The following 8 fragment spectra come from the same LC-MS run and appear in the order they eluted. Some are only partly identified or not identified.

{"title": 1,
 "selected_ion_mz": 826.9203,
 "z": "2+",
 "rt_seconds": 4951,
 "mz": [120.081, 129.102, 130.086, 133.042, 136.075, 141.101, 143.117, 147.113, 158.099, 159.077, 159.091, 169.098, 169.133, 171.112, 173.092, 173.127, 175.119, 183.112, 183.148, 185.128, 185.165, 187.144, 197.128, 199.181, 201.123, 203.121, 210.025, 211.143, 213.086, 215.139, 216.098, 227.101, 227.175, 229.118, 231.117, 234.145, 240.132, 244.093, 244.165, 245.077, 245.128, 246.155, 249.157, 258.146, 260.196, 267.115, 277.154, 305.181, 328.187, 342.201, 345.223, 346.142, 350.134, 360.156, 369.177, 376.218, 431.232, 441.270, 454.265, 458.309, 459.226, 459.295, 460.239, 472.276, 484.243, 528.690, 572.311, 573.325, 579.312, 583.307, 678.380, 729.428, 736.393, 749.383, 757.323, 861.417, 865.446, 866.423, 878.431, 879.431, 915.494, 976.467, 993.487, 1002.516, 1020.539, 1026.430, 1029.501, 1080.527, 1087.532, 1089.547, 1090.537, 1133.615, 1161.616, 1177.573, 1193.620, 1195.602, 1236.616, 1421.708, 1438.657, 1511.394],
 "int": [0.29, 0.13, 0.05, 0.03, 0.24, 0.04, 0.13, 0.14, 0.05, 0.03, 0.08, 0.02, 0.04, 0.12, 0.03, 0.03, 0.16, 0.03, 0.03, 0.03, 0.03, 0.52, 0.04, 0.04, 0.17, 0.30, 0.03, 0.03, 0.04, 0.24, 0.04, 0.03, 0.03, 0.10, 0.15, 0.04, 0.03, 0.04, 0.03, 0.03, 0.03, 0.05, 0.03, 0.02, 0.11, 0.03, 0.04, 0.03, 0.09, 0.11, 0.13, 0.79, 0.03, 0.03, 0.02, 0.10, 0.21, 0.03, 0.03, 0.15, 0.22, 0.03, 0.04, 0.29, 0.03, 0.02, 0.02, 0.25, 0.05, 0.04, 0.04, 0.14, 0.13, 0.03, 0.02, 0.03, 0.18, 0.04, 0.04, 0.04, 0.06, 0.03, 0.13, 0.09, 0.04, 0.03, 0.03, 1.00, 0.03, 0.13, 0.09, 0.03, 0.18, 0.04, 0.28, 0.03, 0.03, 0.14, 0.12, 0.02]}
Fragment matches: 175.119 = y1 +R; 246.155 = y2 +A; 345.223 = y3 +V; 458.309 = y4 +I; 573.325 = y5 +D; 736.393 = y6 +Y; 865.446 = y7 +E; 993.487 = y8 +Q; 1080.527 = y9 +S; 1193.620 = y10 +I; 1421.708 = y12 +DL; 231.117 = b2 +MV; 346.142 = b3 +D; 459.226 = b4 +L; 572.311 = b5 +I; 976.467 = y8-NH3; 203.121 = a2; 431.232 = a4; 143.117 = int. VA-CO; 171.112 = int. VA; 173.127 = int. IS-CO; 183.112 = int. IS-H2O; 199.181 = int. LI-CO; 201.123 = int. IS; 216.098 = int. SQ; 227.175 = int. LI; 229.118 = int. DL; 328.187 = int. VDL; 342.201 = int. DLI; 441.270 = int. VDLI; 136.075 = immonium Y
Candidates:
- MVDLISQEYDIVAR isolated at M+1 (confidence 99%)
Chemical formula: C72H118N18O24S
Matched intensity: 55%

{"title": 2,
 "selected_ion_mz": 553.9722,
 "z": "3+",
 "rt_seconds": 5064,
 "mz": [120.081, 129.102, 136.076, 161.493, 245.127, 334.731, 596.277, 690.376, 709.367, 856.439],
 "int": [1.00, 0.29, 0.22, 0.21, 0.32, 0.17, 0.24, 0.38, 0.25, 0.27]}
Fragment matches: 690.376 = y6; 596.277 = b5; 709.367 = b6 +I; 856.439 = b7 +F; 129.102 = y1-H2O; 245.127 = int. PF; 120.081 = immonium F
Candidates:
- VMIHDIFIPFVAEK isolated at M+1 (confidence 90%)
Chemical formula: C80H123N17O19S
Matched intensity: 82%

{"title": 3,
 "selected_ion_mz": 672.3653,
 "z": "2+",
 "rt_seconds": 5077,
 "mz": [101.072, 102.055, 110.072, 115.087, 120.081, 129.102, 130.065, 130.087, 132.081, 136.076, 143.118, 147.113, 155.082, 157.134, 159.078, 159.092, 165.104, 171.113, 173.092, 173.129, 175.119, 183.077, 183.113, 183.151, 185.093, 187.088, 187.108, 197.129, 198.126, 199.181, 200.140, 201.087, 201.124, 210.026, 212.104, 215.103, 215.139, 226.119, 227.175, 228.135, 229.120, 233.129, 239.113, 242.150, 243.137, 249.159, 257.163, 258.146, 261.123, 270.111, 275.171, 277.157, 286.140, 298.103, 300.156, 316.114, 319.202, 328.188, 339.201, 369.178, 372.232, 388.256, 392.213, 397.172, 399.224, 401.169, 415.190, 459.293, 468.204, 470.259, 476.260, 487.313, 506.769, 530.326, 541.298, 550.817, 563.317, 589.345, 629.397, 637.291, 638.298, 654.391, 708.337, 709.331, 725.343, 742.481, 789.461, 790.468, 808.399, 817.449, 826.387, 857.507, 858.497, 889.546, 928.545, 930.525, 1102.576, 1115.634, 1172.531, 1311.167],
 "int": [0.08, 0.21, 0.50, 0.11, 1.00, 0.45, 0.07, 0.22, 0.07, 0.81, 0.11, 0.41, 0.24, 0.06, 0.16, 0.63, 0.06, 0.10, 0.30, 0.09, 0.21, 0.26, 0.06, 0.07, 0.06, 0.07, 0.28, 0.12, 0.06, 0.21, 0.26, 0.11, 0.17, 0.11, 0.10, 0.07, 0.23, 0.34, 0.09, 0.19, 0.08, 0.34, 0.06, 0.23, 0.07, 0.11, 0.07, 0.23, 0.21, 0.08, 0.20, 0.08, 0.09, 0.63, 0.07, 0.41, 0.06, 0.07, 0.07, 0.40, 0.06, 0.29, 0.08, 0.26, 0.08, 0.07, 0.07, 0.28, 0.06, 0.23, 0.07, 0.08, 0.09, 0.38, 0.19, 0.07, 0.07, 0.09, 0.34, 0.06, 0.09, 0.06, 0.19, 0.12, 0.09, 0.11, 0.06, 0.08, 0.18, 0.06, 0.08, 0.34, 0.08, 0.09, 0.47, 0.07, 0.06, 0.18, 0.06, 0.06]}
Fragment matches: 147.113 = y1 +K; 275.171 = y2 +Q; 388.256 = y3 +L; 459.293 = y4 +A; 530.326 = y5 +A; 629.397 = y6 +V; 742.481 = y7 +I; 857.507 = y8 +D; 928.545 = y9 +A; 201.087 = b2 +EA; 316.114 = b3 +D; 129.102 = y1-H2O; 130.087 = y1-NH3; 258.146 = y2-NH3; 563.317 = y11-NH3++; 183.077 = b2-H2O; 298.103 = b3-H2O; 397.172 = b4-H2O; 468.204 = b5-H2O; 102.055 = a1; 173.092 = a2; 242.150 = int. VAA; 286.140 = int. ADV; 300.156 = int. ADI; 328.188 = int. DIV; 399.224 = int. VADI; 401.169 = int. DVAD; 101.072 = immonium Q
Candidates:
- EADVADIVAALQK isolated at M+1 (confidence 99%)
Chemical formula: C58H99N15O21
Matched intensity: 38%

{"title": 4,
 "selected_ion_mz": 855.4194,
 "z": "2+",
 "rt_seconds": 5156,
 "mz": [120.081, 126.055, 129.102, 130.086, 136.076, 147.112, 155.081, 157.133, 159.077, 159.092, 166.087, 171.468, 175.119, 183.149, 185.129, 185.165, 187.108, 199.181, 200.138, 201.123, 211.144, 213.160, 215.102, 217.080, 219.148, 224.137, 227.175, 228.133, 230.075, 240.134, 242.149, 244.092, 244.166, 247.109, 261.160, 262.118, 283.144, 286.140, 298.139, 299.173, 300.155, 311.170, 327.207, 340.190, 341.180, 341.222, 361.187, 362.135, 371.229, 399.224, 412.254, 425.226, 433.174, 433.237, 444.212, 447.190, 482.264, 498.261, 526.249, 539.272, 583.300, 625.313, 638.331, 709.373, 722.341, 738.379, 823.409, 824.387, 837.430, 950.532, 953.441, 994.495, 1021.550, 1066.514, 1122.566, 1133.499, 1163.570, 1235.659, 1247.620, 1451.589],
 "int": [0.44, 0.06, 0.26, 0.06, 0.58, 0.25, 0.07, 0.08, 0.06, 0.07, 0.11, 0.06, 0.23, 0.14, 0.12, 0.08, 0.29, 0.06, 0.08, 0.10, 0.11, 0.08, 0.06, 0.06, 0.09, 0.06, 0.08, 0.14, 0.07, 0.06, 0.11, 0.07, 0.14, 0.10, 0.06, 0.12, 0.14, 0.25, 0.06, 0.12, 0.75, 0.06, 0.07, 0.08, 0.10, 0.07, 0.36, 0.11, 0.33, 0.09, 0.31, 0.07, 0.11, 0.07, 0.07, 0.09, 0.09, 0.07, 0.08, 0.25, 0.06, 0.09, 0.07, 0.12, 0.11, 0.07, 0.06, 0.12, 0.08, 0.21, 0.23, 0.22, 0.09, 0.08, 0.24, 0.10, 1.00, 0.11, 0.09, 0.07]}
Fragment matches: 147.112 = y1 +K; 425.226 = y3 +FM; 539.272 = y4 +N; 638.331 = y5 +V; 709.373 = y6 +A; 824.387 = y7 +D; 953.441 = y8 +E; 1066.514 = y9 +I; 1163.570 = y10 +P; 185.129 = b2 +LA; 300.155 = b3 +D; 399.224 = b4 +V; 129.102 = y1-H2O; 130.086 = y1-NH3; 482.264 = b5-CH4SO; 625.313 = b6-H2O; 738.379 = b7-H2O; 157.133 = a2; 371.229 = a4; 286.140 = int. ADV; 361.187 = int. VNF; 362.135 = int. DVM[+15.9949]; 433.174 = int. ADVM[+15.9949]; 526.249 = int. PIEDA; 120.081 = immonium F
Candidates:
- LADVM[+15.9949]PIEDAVNFMK isolated at M+1 (confidence 99%)
Chemical formula: C75H121N17O24S2
Matched intensity: 47%

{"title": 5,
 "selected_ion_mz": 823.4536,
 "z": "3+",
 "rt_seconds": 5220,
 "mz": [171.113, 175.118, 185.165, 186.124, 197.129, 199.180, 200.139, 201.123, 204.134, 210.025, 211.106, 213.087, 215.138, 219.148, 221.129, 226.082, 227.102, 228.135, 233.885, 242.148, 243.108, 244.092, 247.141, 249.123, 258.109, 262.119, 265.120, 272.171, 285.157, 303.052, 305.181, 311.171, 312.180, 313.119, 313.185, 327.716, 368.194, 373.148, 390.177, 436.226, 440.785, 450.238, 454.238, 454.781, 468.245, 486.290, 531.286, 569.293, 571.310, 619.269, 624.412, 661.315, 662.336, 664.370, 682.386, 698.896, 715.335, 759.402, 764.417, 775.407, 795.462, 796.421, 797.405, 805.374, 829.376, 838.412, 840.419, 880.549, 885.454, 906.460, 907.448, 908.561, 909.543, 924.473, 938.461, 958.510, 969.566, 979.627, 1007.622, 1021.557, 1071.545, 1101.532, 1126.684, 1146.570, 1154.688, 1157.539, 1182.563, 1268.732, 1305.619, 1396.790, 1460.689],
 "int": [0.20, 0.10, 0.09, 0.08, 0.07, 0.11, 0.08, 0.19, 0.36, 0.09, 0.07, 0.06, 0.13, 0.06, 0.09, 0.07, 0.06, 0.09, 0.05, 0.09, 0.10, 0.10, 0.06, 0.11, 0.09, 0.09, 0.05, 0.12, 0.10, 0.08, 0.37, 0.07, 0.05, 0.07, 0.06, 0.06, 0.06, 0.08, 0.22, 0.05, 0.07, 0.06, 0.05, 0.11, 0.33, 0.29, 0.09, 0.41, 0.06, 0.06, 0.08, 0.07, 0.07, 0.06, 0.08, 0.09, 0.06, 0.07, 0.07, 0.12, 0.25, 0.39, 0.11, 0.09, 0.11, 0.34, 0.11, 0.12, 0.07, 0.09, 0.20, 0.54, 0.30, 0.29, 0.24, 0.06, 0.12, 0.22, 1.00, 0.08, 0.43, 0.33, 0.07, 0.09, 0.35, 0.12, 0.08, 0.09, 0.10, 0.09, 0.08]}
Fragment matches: 204.134 = y2 +GK; 305.181 = y3 +T; 468.245 = y4 +Y; 569.293 = y5 +T; 796.421 = y7 +NI; 924.473 = y8 +Q; 1071.545 = y9 +F; 795.462 = b7; 908.561 = b8 +L; 454.781 = b8++; 1007.622 = b9 +V; 1154.688 = b10 +F; 1268.732 = b11 +N; 1396.790 = b12 +Q; 698.896 = b12++; 186.124 = y2-H2O; 450.238 = y4-H2O; 664.370 = y6-H2O; 906.460 = y8-H2O; 907.448 = y8-NH3; 1182.563 = y10-NH3; 199.180 = a2; 979.627 = a9; 197.129 = int. PV; 200.139 = int. NI-CO; 201.123 = int. SL; 215.138 = int. IT; 228.135 = int. NI; 243.108 = int. NQ; 262.119 = int. FN; 265.120 = int. TY; 390.177 = int. FNQ
Candidates:
- ILERPVSLVFNQFQNITYTGK isolated at M+1 (confidence 99%)
Chemical formula: C114H179N29O32
Matched intensity: 54%

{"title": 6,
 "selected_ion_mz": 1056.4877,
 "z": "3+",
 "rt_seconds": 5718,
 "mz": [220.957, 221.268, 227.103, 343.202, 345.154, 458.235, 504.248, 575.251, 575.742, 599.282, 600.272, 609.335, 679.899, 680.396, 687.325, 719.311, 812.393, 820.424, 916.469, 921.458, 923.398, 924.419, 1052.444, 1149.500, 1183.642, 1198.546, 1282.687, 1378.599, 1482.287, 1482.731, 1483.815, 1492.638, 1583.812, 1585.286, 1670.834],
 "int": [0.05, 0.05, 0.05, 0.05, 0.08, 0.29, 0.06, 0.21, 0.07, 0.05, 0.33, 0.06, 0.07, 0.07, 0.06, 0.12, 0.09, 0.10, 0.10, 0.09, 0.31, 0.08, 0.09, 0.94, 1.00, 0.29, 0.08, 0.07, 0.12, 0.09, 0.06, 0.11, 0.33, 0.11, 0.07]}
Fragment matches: 458.235 = y4; 719.311 = y6 +TC[+57.0215]; 923.398 = y8 +GF; 1052.444 = y9 +E; 1149.500 = y10 +P; 575.251 = y10++; 1492.638 = y13 +DDL; 600.272 = b5; 1198.546 = b10; 227.103 = int. PE; 599.282 = int. PC[+57.0215]ELV
Candidates:
- YEGHIPC[+57.0215]ELVFQSIDDLPEGFTC[+57.0215]PEGR isolated at M+2 (confidence 70%)
- YEGHIPC[+57.0215]ELVFQSIDDLPEGFTC[+57.0215]PADR isolated at M+2 (confidence 20%)

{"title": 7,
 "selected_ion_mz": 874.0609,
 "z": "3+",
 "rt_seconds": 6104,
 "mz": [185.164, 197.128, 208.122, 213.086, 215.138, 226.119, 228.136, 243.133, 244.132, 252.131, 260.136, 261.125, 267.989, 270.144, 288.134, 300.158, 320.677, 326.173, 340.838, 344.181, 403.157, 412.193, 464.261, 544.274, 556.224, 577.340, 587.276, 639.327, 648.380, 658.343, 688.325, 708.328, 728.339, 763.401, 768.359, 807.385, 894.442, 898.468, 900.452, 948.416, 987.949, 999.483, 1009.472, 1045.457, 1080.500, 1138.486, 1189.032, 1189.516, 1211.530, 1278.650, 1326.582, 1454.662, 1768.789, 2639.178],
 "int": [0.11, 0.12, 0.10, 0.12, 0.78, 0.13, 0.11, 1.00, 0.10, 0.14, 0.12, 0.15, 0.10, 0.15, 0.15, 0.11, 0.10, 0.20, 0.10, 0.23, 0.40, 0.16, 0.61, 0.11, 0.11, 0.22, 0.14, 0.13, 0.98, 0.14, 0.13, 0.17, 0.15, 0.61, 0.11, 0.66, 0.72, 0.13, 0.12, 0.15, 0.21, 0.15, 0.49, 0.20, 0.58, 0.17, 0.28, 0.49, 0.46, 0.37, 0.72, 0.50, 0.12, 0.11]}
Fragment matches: 464.261 = y4; 577.340 = y5 +I; 648.380 = y6 +A; 763.401 = y7 +D; 894.442 = y8 +M; 1009.472 = y9 +D; 1080.500 = y10 +A; 1211.530 = y11 +M; 1326.582 = y12 +D; 1454.662 = y13 +K; 987.949 = y17++; 1045.457 = y18++ +D; 1138.486 = y19++ +W; 1189.032 = y20++ +T; 243.133 = b2 +IE; 344.181 = b3 +T; 326.173 = b3-H2O; 215.138 = a2; 260.136 = int. TW-CO; 288.134 = int. TW; 403.157 = int. TWD
Candidates:
- IETWDYEDLKDMADMDAIAAFR isolated at M+1 (confidence 99%)
Chemical formula: C115H171N27O39S2
Matched intensity: 64%

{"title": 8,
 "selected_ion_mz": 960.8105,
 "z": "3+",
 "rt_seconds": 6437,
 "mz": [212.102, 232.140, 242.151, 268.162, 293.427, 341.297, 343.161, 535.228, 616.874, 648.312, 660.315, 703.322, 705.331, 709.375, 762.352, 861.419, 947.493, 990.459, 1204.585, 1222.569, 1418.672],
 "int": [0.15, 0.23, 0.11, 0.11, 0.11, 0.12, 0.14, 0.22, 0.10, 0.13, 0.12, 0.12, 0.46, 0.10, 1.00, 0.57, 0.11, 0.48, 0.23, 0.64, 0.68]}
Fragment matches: 232.140 = y2 +GR; 535.228 = y5 +GMD; 648.312 = y6 +I; 705.331 = y7 +G; 762.352 = y8 +G; 861.419 = y9 +V; 990.459 = y10 +E; 1204.585 = y12 +TL; 1222.569 = b11; 1418.672 = b13 +PV; 242.151 = int. QL; 343.161 = int. EVGG
Candidates:
- IPSYNQLFSGDPVWATLEVGGIGMDGR isolated at M+1 (confidence 90%)
Chemical formula: C129H195N33O40S
Matched intensity: 83%

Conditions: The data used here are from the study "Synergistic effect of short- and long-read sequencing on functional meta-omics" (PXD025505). Recorded for this sample: organism: human gut metagenome; material: feces; clinical group: healthy; extract: protein fraction from sequential DNA/RNA/protein extraction, in-gel tryptic digest. Digestion protease: trypsin. Data acquired on Q Exactive HF.